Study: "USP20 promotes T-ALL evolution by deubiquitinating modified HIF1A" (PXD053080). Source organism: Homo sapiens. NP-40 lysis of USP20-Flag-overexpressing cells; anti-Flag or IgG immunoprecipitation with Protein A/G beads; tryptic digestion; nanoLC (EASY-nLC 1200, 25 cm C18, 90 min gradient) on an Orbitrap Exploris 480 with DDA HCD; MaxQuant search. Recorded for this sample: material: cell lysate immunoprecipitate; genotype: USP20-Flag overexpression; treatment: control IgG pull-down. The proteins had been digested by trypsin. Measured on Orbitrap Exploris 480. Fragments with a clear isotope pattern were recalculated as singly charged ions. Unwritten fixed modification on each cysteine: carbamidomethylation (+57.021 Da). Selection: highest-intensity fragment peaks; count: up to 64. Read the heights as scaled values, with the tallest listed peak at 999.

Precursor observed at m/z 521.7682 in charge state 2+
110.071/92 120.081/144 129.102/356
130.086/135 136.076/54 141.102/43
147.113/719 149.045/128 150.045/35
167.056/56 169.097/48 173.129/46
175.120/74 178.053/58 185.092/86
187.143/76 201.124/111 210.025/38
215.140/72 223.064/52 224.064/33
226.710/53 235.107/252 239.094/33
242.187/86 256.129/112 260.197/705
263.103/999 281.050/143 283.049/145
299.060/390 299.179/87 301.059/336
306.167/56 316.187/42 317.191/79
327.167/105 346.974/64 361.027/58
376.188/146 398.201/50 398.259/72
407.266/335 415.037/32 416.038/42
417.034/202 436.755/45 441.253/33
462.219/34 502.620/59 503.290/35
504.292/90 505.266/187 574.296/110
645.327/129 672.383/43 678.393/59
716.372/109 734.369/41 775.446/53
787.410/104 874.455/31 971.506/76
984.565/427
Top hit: (ac)-AAAAAAGSGTPR, 90%
Molecular formula: C42H71N15O16 | Calculated monoisotopic mass: 1041.5203 Da | Error: +1.5 ppm | Bonds covered: 6 of 11 | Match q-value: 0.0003 | Source protein: DNA polymerase epsilon subunit 4 (POLE4, Q9NR33) | Observed mass: 1041.522 Da
Assignments:
110.071/92(n/a) 120.081/144(n/a) 129.102/356(n/a)
130.086/135(n/a) 136.076/54(n/a) 141.102/43(n/a)
147.113/719(n/a) 149.045/128(n/a) 150.045/35(n/a)
167.056/56(n/a) 169.097/48(n/a) 173.129/46(n/a)
175.120/74(y1) 178.053/58(n/a) 185.092/86(b2)
187.143/76(n/a) 201.124/111(n/a) 210.025/38(n/a)
215.140/72(n/a) 223.064/52(n/a) 224.064/33(n/a)
226.710/53(n/a) 235.107/252(n/a) 239.094/33(n/a)
242.187/86(n/a) 256.129/112(b3) 260.197/705(n/a)
263.103/999(n/a) 281.050/143(n/a) 283.049/145(n/a)
299.060/390(n/a) 299.179/87(n/a) 301.059/336(n/a)
306.167/56(n/a) 316.187/42(n/a) 317.191/79(n/a)
327.167/105(b4) 346.974/64(n/a) 361.027/58(n/a)
376.188/146(n/a) 398.201/50(b5) 398.259/72(n/a)
407.266/335(n/a) 415.037/32(n/a) 416.038/42(n/a)
417.034/202(n/a) 436.755/45(n/a) 441.253/33(n/a)
462.219/34(n/a) 502.620/59(n/a) 503.290/35(n/a)
504.292/90(n/a) 505.266/187(n/a) 574.296/110(y6)
645.327/129(y7) 672.383/43(n/a) 678.393/59(n/a)
716.372/109(y8) 734.369/41(n/a) 775.446/53(n/a)
787.410/104(y9) 874.455/31(n/a) 971.506/76(n/a)
984.565/427(n/a)